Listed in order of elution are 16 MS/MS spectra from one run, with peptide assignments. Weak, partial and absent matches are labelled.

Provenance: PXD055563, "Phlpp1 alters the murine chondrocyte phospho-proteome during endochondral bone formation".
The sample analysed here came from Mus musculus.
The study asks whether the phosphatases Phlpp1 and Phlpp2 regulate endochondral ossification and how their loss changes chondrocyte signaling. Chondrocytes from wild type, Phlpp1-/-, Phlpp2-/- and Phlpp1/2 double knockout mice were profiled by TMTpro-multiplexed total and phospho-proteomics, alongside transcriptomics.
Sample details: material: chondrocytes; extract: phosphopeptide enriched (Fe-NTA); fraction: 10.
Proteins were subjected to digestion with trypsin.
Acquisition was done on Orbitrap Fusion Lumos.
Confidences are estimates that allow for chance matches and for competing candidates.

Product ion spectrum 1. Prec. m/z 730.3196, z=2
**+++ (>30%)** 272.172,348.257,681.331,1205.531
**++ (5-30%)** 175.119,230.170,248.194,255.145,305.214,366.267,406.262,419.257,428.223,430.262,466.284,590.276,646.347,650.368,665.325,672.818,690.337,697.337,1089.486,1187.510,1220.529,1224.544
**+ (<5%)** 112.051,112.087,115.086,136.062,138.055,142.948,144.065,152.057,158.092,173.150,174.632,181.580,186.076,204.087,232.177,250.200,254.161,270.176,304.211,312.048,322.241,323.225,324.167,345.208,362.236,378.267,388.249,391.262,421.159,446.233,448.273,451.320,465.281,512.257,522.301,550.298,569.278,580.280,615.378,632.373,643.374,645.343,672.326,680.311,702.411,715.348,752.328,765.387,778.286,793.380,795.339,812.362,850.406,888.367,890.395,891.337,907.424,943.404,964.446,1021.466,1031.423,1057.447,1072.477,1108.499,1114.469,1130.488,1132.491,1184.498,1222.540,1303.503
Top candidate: (tmtpro)-NMDQGGGGS(ph)PR, 99%
PTMs: a TMTpro tag on the N-terminus and phosphorylation on S9
Fragment annotation:
Imm-R-NH3 112.087
y1-NH3 158.092
y1 175.119
y2-H2O 254.161
y2-NH3 255.145
y2 272.172
cleaved tag 305.214
a1 391.262
b1 419.257
y3-H2O 421.159
y6-H3PO4 512.257
a2 522.301
b2 550.298
y7-H3PO4 569.278
b3 665.325
prec-H3PO4++ 681.331
y8-H3PO4 697.337
a4 765.387
y8-NH3 778.286
b4 793.380
y9-H3PO4 812.362
b5 850.406
b6-NH3 890.395
b6 907.424
y10-H3PO4 943.404
b7 964.446
b8 1021.466

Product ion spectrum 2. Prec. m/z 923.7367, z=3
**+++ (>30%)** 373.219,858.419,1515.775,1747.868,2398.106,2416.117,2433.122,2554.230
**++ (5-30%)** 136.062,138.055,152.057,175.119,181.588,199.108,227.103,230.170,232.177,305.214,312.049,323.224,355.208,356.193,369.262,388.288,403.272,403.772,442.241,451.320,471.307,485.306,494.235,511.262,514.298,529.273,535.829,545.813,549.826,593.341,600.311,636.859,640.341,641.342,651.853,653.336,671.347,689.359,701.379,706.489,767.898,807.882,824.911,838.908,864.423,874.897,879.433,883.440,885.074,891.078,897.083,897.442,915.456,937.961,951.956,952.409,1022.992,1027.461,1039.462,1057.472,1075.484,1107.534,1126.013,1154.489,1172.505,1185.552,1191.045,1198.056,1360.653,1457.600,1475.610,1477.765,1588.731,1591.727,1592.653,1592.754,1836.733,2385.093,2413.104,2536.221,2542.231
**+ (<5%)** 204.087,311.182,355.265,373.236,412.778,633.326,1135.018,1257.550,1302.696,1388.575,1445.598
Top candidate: (tmtpro)-K(tmtpro)S(ph)YESSEDC(cam)PEAASS(ph)PTR, 98%
PTMs: a TMTpro tag on the N-terminus, a TMTpro tag on K1, phosphorylation on S2, carbamidomethylation on C9 and phosphorylation on S15
Fragment annotation:
y1 175.119
cleaved tag 305.214
y3-H2O 355.208
y3-NH3 356.193
b1++ 369.262
y3 373.219
b2-H3PO4++ 403.772
y4-H3PO4 442.241
b3-H3PO4++ 485.306
y5-H3PO4 529.273
b4-H3PO4++ 549.826
b5-H3PO4++ 593.341
y6-H3PO4 600.311
b5-H2O++ 633.326
b6-H3PO4++ 636.859
y7-H3PO4 671.347
b7-H3PO4++ 701.379
b8++ 807.882
b9-H3PO4++ 838.908
prec-H3PO4+++ 891.078
y9-H3PO4 897.442
b11-H3PO4++ 951.956
b13-H3PO4++ 1022.992
b12-H2O++ 1027.461
y10-H3PO4 1057.472
y11-H3PO4 1172.505
y13-H3PO4 1388.575
y14-H3PO4 1475.610

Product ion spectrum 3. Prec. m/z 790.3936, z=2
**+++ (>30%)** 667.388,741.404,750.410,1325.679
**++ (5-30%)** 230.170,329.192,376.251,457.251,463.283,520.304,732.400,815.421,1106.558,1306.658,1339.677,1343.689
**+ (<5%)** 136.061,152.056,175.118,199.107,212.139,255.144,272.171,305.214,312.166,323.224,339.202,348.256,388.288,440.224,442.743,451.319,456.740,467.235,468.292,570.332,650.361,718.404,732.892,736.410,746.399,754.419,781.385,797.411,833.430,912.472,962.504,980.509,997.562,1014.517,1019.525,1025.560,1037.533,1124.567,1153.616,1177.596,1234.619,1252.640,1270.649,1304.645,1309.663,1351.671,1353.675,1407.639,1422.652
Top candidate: (tmtpro)-ASGPES(ph)PLQGPR, 99%
PTMs: a TMTpro tag on the N-terminus and phosphorylation on S6
Fragment annotation:
y1 175.118
y2-NH3 255.144
y2 272.171
cleaved tag 305.214
y3-NH3 312.166
y3 329.192
int(PLQ) 339.202
a1 348.256
b1 376.251
y4-NH3 440.224
y4 457.251
b2 463.283
b3 520.304
y5 570.332
y6-NH3 650.361
y6 667.388
a5 718.404
y7-H3PO4 736.410
prec-H3PO4++ 741.404
b5 746.399
prec-H2O++ 781.385
b6-H3PO4 815.421
b7-H3PO4 912.472
y9-H3PO4 962.504
y10-H3PO4 1019.525
b8-H3PO4 1025.560
y11-H3PO4 1106.558
b9-H3PO4 1153.616

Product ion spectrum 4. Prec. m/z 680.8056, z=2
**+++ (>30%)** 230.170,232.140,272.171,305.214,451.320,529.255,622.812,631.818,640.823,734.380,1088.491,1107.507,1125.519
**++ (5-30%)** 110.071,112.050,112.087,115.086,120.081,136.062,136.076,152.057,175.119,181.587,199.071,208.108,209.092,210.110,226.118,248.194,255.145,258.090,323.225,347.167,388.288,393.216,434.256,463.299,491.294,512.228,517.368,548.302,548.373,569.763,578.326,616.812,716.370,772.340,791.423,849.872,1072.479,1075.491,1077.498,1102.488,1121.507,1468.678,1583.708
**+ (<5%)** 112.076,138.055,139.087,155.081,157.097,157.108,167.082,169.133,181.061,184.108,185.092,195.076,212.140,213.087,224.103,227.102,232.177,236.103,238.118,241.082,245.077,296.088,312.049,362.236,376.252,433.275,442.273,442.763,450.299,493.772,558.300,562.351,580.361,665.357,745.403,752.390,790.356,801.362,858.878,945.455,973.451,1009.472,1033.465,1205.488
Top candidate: (tmtpro)-WSSS(ph)PC(cam)PR, 98%
PTMs: a TMTpro tag on the N-terminus, phosphorylation on S4 and carbamidomethylation on C6
Fragment annotation:
Imm-R-NH3 112.087
y1-H2O 157.108
y1 175.119
y2-NH3 255.145
y2 272.171
cleaved tag 305.214
a1 463.299
b1 491.294
y4-NH3 512.228
y4 529.255
b2 578.326
prec-H3PO4++ 631.818
b3 665.357
b4-H3PO4 734.380
y7-H3PO4 772.340

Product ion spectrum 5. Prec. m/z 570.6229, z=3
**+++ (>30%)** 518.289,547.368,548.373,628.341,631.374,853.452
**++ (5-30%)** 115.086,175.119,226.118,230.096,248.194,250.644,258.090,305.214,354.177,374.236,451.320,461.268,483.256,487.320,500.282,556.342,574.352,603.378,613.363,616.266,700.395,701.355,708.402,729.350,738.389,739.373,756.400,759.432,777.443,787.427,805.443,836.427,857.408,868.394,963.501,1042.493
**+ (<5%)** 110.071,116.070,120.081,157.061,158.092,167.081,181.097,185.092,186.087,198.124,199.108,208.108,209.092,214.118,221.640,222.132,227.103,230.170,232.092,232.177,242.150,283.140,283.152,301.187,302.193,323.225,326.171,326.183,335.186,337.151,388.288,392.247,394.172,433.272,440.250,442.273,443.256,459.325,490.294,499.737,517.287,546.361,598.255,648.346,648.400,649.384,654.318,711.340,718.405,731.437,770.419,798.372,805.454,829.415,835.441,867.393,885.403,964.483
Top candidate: (tmtpro)-SS(ph)GLQPQGAPEVR, 85%; (tmtpro)-S(ph)SGLQPQGAPEVR, 10%
PTMs: a TMTpro tag on the N-terminus and phosphorylation on S2
Fragment annotation, assuming the first:
y1-NH3 158.092
y1 175.119
int(QG) 186.087
int(QP-CO) 198.124
int(PE-CO) 199.108
int(PE-H2O) 209.092
int(QP) 226.118
int(PE) 227.103
int(LQ) 242.150
y4++ 250.644
int(PQG) 283.140
cleaved tag 305.214
int(PEV) 326.171
int(QPQ) 354.177
b1 392.247
b2-H3PO4 461.268
y4-NH3 483.256
y4 500.282
b3-H3PO4 518.289
b3-H2O 598.255
b3 616.266
y6 628.341
b4-H3PO4 631.374
a4 701.355
b4-H2O 711.340
b4 729.350
y7-H2O 738.389
y7-NH3 739.373
y7 756.400
b5-H3PO4 759.432
a5 829.415
y8-H2O 835.441
y8-NH3 836.427
y8 853.452
b5 857.408
y9-H2O 963.501
y9-NH3 964.483

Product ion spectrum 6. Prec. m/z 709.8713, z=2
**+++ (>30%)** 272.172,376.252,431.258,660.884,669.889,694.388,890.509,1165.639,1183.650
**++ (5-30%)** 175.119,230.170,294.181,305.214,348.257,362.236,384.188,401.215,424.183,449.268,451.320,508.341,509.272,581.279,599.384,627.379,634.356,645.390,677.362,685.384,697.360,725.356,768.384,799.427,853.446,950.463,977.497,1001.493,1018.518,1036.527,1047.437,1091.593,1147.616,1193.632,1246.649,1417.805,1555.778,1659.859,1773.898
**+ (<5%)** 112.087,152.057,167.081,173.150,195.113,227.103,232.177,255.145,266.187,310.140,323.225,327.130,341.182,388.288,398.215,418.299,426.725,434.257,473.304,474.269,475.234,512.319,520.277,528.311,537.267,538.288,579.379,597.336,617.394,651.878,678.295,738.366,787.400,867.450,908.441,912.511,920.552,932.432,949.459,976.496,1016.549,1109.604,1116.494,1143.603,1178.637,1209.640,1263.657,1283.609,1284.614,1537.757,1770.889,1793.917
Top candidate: (tmtpro)-GS(ph)PVPPVPER, 95%
PTMs: a TMTpro tag on the N-terminus and phosphorylation on S2
Fragment annotation:
Imm-R-NH3 112.087
y1 175.119
int(PVP) 294.181
cleaved tag 305.214
b1 362.236
y3-NH3 384.188
y3 401.215
b2-H3PO4 431.258
int(PPVPE) 520.277
b3-H3PO4 528.311
y5 597.336
b4-H3PO4 627.379
prec-H3PO4++ 660.884
y6-NH3 677.362
y6 694.388
a4 697.360
b4 725.356
y8 890.509
b7-H3PO4 920.552

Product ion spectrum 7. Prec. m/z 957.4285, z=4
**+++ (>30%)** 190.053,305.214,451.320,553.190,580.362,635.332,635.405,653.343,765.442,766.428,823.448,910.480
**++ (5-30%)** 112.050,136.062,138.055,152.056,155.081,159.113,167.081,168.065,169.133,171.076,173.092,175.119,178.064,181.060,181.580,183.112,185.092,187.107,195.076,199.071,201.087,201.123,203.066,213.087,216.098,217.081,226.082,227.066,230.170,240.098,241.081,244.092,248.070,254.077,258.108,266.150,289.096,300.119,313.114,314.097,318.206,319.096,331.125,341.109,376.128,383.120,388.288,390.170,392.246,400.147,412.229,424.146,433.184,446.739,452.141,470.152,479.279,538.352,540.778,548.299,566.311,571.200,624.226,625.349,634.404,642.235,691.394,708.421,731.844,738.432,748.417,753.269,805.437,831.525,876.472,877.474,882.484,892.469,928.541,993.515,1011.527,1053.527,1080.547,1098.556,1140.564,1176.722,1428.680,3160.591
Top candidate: (tmtpro)-SSSSLGSTSSQDS(ph)VSSDSETAESVSC(cam)QGQEK(tmtpro), 20%; (tmtpro)-SSSSLGSTSSQDSVS(ph)SDSETAESVSC(cam)QGQEK(tmtpro), 20%; (tmtpro)-SSSSLGSTSSQDSVSSDSETAES(ph)VSC(cam)QGQEK(tmtpro), 15%; (tmtpro)-SSSSLGSTSSQDSVSSDS(ph)ETAESVSC(cam)QGQEK(tmtpro), 15%
Fragment annotation, assuming the first:
int(TA-H2O) 155.081
int(VS-CO) 159.113
int(TA) 173.092
int(SL-H2O) 183.112
int(VS) 187.107
int(SE-H2O) 199.071
int(AE) 201.087
int(SL) 201.123
int(SD) 203.066
int(SQ) 216.098
int(SE) 217.081
int(QE-H2O) 240.098
int(QD) 244.092
int(SC(cam)) 248.070
int(QE) 258.108
int(C(cam)Q) 289.096
cleaved tag 305.214
int(SQD-H2O) 313.114
int(SQD) 331.125
int(SC(cam)Q) 376.128
b1 392.246
y1 451.320
b2 479.279
b3-H2O 548.299
b3 566.311
y2 580.362
a4 625.349
b4-H2O 635.332
b4 653.343
y3-NH3 691.394
y3 708.421
a5 738.432
b5-H2O 748.417
y4 765.442
b5 766.428
b6-H2O 805.437
b6 823.448
y5-NH3 876.472
y5-NH3 isotope 877.474
a7 882.484
b7-H2O 892.469
b7 910.480
b8-H2O 993.515
b8 1011.527
y6 1053.527
b9-H2O 1080.547
b9 1098.556
y7 1140.564
b12 1428.680

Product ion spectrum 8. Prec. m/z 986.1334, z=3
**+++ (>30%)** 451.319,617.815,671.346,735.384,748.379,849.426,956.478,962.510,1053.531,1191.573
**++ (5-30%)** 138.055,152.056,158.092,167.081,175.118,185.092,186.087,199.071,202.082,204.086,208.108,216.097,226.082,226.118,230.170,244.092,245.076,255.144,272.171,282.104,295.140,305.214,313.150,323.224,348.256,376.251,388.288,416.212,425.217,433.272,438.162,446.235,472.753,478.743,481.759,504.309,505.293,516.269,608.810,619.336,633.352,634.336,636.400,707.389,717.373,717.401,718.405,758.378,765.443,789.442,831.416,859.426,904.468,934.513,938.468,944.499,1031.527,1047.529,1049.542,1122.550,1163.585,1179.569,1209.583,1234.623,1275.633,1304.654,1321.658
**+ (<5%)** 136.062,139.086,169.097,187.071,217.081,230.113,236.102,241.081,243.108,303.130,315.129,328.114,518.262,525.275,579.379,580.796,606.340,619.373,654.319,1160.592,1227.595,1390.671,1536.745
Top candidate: (tmtpro)-QAEDTISNASSQLSS(ph)PPTSPQSSPR, 95%
PTMs: a TMTpro tag on the N-terminus and phosphorylation on S15
Fragment annotation:
y1-NH3 158.092
int(SP-H2O) 167.081
y1 175.118
int(SP) 185.092
int(NA) 186.087
int(DT-H2O) 199.071
int(SN) 202.082
int(SQ) 216.097
int(DT) 217.081
int(PQ) 226.118
int(ED) 245.076
y2-NH3 255.144
y2 272.171
int(SPQ-H2O) 295.140
int(SSQ) 303.130
cleaved tag 305.214
int(SPQ) 313.150
int(TISN) 416.212
b1 433.272
y4 446.235
y9++ 478.743
b2 504.309
y10-H2O++ 518.262
b3 633.352
y6-NH3 654.319
y6 671.346
b4 748.379
y7 758.378
b5-H2O 831.416
b5 849.426
y8 859.426
a6 934.513
y9-H2O 938.468
b6-H2O 944.499
y9 956.478
b6 962.510
b7-H2O 1031.527
b7 1049.542
y10 1053.531
y11-H3PO4 1122.550
b8 1163.585
y12-H3PO4 1209.583
b9 1234.623
b10 1321.658
b11-H2O 1390.671
b12 1536.745

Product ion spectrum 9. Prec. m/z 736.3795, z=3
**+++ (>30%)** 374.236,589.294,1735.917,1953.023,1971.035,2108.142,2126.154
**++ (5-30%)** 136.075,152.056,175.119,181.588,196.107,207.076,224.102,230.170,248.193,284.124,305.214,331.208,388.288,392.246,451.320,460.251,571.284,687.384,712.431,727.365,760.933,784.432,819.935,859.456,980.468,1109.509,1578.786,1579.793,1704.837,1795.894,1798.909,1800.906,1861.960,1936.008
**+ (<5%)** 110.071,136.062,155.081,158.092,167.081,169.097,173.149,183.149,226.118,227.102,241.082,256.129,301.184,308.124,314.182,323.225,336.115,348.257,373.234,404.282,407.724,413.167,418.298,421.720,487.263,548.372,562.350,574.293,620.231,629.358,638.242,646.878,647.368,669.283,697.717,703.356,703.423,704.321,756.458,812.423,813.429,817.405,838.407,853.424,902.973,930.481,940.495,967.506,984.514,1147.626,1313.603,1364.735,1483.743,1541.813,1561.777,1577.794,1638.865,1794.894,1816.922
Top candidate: (tmtpro)-S(ph)PPK(tmtpro)EYIDEEGVR, 99%
PTMs: a TMTpro tag on the N-terminus, phosphorylation on S1 and a TMTpro tag on K4
Fragment annotation:
Imm-Y 136.075
y1-NH3 158.092
y1 175.119
cleaved tag 305.214
y3-NH3 314.182
y3 331.208
y4 460.251
y5-H2O 571.284
y5 589.294
b6-H3PO4++ 646.878
b7-H3PO4++ 703.423
y6 704.321
int(PPK(tmtpro)E) 756.458
b8-H3PO4++ 760.933
y7 817.405
y11++ 819.935
y12-H2O++ 859.456
y8 980.468
y9 1109.509
y10 1541.813
y11 1638.865
y12 1735.917

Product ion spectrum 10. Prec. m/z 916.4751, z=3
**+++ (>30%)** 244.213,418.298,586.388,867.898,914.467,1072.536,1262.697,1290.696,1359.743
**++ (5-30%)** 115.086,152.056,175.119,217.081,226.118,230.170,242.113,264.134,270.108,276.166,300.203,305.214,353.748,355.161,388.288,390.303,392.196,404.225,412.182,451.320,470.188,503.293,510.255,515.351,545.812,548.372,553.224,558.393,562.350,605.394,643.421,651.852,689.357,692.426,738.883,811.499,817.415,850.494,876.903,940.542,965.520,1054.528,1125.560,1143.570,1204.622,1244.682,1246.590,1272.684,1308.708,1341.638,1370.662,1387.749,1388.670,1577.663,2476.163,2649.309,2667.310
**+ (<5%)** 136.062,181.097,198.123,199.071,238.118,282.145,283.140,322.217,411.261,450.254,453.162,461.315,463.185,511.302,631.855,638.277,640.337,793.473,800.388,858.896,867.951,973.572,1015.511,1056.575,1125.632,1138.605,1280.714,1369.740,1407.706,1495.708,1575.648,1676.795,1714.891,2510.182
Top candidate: (tmtpro)-RLS(ph)SVSGSTEPPSLDGTSGPK(tmtpro), 45%; (tmtpro)-RLSSVS(ph)GSTEPPSLDGTSGPK(tmtpro), 25%; (tmtpro)-RLSSVSGS(ph)TEPPSLDGTSGPK(tmtpro), 15%; (tmtpro)-RLSS(ph)VSGSTEPPSLDGTSGPK(tmtpro), 5%
Fragment annotation, assuming the first:
int(SGP) 242.113
int(PPS-H2O) 264.134
int(PPS) 282.145
cleaved tag 305.214
b3-H3PO4++ 322.217
y1 451.320
b1 461.315
int(PPSLD) 510.255
y2 548.372
y3 605.394
y10++ 631.855
b3-H3PO4 643.421
y4 692.426
y5 793.473
y6 850.494
y7 965.520
b7-H3PO4 973.572
b7-NH3 1054.528
y10-H2O 1244.682
y10 1262.697
b10-H3PO4 1290.696
y11 1359.743
b10-H2O 1370.662
b11-H3PO4 1387.749
b10 1388.670

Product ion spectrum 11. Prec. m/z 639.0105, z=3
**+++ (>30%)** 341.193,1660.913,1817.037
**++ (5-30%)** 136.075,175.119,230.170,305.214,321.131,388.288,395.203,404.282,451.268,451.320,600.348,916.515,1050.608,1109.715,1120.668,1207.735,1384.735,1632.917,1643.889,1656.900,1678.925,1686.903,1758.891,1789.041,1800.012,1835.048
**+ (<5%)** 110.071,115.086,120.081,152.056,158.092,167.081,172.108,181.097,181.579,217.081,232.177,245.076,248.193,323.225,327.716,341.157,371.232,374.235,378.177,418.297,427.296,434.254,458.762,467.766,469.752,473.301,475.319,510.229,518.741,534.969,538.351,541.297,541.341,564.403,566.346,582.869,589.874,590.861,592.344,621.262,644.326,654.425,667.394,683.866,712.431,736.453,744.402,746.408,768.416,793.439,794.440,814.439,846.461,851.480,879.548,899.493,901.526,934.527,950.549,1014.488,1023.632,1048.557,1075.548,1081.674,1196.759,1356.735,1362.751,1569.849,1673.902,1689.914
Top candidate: (tmtpro)-VHISGS(ph)VDGLDK(tmtpro), 80%; (tmtpro)-VHIS(ph)GSVDGLDK(tmtpro), 10%
Fragment annotation, assuming the first:
Imm-H 110.071
cleaved tag 305.214
b3++ 327.716
b4++ 371.232
b1 404.282
b6-H3PO4++ 434.254
y1 451.320
b8-H3PO4++ 541.297
b2 541.341
y2 566.346
b3 654.425
b11-H3PO4++ 683.866
y4 736.453
y5 851.480
y6 950.549

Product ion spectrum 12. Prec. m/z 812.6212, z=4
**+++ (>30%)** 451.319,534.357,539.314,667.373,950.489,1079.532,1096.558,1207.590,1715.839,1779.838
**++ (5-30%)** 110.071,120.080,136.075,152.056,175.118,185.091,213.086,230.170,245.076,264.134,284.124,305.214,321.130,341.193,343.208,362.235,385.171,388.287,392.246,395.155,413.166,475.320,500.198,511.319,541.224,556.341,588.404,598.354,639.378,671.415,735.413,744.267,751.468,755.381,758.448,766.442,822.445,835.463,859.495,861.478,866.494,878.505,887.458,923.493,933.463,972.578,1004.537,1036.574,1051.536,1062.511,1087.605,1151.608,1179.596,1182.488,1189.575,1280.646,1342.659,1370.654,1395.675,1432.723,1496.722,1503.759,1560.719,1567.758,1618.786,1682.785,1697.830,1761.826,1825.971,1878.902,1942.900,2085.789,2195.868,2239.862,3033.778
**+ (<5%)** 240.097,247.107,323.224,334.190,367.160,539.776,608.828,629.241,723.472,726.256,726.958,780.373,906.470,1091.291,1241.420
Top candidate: (tmtpro)-SFQVS(ph)DEQYPDATDEDLTSHM(ox)K(tmtpro), 99%
PTMs: a TMTpro tag on the N-terminus, phosphorylation on S5, oxidation on M21 and a TMTpro tag on K22
Fragment annotation:
Imm-H 110.071
Imm-F 120.080
Imm-Y 136.075
int(PD-CO) 185.091
int(PD) 213.086
int(DE) 245.076
int(PDA) 284.124
cleaved tag 305.214
int(PDAT) 385.171
b1 392.246
y1 451.319
int(PDATD) 500.198
a2 511.319
y2-CH4SO 534.357
b2 539.314
y2 598.354
int(PDATDE) 629.241
a3 639.378
b3 667.373
y3-CH4SO 671.415
y3 735.413
y4-CH4SO 758.448
b4 766.442
y4 822.445
b5-H3PO4 835.463
y5-CH4SO 859.495
y5-NH3 906.470
y5 923.493
b6-H3PO4 950.489
y6-CH4SO 972.578
y6 1036.574
b7-H3PO4 1079.532
y7-CH4SO 1087.605
y7 1151.608
b8-H3PO4 1207.590
y8 1280.646
b9-H3PO4 1370.654
y9 1395.675
y10-CH4SO 1432.723
y10 1496.722
y11-CH4SO 1503.759
y11 1567.758
y12-CH4SO 1618.786
y12 1682.785
y13-CH4SO 1715.839
y13-H2O 1761.826
y13 1779.838
y14-CH4SO 1878.902
y14 1942.900

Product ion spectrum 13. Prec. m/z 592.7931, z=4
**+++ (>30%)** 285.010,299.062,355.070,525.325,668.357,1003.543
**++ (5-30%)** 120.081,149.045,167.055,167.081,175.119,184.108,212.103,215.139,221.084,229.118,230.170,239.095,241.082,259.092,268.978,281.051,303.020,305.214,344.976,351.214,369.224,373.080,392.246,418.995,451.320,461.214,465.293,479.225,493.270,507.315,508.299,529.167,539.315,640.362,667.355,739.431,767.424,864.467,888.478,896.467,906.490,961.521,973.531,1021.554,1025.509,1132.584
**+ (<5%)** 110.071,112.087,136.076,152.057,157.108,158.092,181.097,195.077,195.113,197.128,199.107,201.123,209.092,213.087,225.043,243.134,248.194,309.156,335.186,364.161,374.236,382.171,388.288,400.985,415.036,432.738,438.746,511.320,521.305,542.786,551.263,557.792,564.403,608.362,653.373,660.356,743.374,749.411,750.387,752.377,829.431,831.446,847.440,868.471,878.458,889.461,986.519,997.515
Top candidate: (tmtpro)-SFEVEEIEPPNST(ph)PPRR, 85%; (tmtpro)-SFEVEEIEPPNS(ph)TPPRR, 15%
PTMs: a TMTpro tag on the N-terminus and phosphorylation on T13
Fragment annotation, assuming the first:
Imm-R-NH3 112.087
Imm-F 120.081
y1-H2O 157.108
y1-NH3 158.092
y1 175.119
cleaved tag 305.214
int(PPN) 309.156
int(PPR) 351.214
b1 392.246
y4-H2O 507.315
y4-NH3 508.299
a2 511.320
b2-H2O 521.305
y4 525.325
b2 539.315
y9++ 551.263
y5-H3PO4 608.362
a3 640.362
b3 668.357
a4 739.431
b4-H2O 749.411
y13-H3PO4++ 752.377
b4 767.424
a5 868.471
b5-H2O 878.458
b5 896.467
y8-H3PO4 906.490
a6 997.515
y9-H3PO4 1003.543
b6 1025.509
y10-H3PO4 1132.584

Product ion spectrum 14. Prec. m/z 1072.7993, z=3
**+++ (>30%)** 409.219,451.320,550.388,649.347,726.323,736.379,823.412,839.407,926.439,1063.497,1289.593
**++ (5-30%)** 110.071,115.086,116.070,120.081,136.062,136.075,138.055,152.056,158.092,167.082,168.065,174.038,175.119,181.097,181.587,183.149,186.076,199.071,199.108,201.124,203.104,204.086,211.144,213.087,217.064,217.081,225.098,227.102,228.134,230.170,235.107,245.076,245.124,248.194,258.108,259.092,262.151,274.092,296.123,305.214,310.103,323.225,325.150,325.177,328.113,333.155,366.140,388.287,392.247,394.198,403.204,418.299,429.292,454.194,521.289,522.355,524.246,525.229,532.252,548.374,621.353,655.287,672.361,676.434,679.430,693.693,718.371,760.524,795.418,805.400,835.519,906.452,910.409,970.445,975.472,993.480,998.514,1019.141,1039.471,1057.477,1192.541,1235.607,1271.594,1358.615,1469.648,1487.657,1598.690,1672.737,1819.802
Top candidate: (tmtpro)-SEQSSM(ox)SIEFGQES(ph)PEHSLAMDFSR, 99%
PTMs: a TMTpro tag on the N-terminus, oxidation on M6 and phosphorylation on S14
Fragment annotation:
Imm-H 110.071
Imm-F 120.081
y1-NH3 158.092
y1 175.119
int(PE-CO) 199.108
int(SI) 201.124
int(HS) 225.098
int(PE) 227.102
int(FS) 235.107
y2-NH3 245.124
int(EQ) 258.108
y2 262.151
cleaved tag 305.214
int(FGQ) 333.155
b1 392.247
int(SLAM) 403.204
y3 409.219
b2 521.289
y4 524.246
y9++ 532.252
a3 621.353
b3 649.347
y5 655.287
b4-H2O 718.371
y6 726.323
b4 736.379
a5 795.418
b5-H2O 805.400
b5 823.412
y7 839.407
b6-CH4SO 906.452
y16-H3PO4++ 910.409
y8 926.439
b6 970.445
b7-CH4SO 993.480
b7-H2O 1039.471
b7 1057.477
y9 1063.497
y10 1192.541
b9-CH4SO 1235.607
y11-H2O 1271.594
y11 1289.593
y12-H3PO4 1358.615
y13-H3PO4 1487.657
y15-H3PO4 1672.737
y16-H3PO4 1819.802

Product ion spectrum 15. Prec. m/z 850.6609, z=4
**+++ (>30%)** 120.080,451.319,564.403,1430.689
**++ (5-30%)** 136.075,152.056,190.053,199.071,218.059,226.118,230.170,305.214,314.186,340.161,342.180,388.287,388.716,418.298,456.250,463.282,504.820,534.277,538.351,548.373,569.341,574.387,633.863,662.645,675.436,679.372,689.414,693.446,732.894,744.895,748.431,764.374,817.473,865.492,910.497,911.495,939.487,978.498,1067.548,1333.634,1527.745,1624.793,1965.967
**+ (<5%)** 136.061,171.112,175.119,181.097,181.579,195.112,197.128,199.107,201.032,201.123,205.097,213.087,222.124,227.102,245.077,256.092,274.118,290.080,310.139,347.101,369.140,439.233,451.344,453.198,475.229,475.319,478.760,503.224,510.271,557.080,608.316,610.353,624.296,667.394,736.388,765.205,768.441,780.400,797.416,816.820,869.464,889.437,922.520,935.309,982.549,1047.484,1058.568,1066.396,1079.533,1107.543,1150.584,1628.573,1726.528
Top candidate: (tmtpro)-SAFS(ph)PYQTPAPPFPPPPEEPTATAAFGSR, 98%
PTMs: a TMTpro tag on the N-terminus and phosphorylation on S4
Fragment annotation:
Imm-F 120.080
Imm-Y 136.075
y1 175.119
cleaved tag 305.214
int(PPF) 342.180
int(PPFP) 439.233
int(PPEE) 453.198
b2 463.282
int(PAPPF) 510.271
y6 608.316
b3 610.353
b4-H3PO4 679.372
y15++ 764.374
y8 780.400
b6-H3PO4 939.487
y10 978.498
y11 1107.543
y13 1333.634
y14 1430.689
y15 1527.745
y16 1624.793
y19 1965.967

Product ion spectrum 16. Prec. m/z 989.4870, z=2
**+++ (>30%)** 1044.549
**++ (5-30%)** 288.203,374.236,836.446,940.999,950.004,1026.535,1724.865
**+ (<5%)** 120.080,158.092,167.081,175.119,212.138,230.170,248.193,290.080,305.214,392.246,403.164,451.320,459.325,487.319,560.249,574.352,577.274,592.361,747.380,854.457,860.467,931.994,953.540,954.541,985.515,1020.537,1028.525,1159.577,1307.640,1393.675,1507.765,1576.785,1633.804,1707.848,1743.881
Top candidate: (tmtpro)-S(ph)LSFDPSLGLC(cam)ELR, 90%; (tmtpro)-SLS(ph)FDPSLGLC(cam)ELR, 10%
PTMs: a TMTpro tag on the N-terminus, phosphorylation on S1 and carbamidomethylation on C11
Fragment annotation, assuming the first:
Imm-F 120.080
y1-NH3 158.092
y1 175.119
y2 288.203
int(C(cam)E) 290.080
cleaved tag 305.214
int(LC(cam)E) 403.164
b2-H3PO4 487.319
y4-NH3 560.249
b3-H3PO4 574.352
y4 577.274
y6 747.380
b5-H3PO4 836.446
y7 860.467
b7-H3PO4 1020.537
y9-H2O 1026.535
y9 1044.549
y10 1159.577
y12 1393.675